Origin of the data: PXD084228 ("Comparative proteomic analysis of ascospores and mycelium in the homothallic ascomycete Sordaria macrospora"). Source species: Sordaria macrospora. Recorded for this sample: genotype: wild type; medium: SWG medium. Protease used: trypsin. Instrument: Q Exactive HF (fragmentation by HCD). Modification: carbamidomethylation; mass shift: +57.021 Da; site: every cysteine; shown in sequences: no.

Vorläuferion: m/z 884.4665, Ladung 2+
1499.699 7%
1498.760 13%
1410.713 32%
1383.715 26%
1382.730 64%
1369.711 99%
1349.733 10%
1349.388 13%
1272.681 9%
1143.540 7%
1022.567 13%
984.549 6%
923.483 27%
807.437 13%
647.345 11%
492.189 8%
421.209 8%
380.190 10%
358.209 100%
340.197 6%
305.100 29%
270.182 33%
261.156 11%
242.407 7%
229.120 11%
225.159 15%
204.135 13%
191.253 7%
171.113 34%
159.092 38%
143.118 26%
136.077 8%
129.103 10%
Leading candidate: no peptide assigned
Measured neutral mass: 1766.918 Da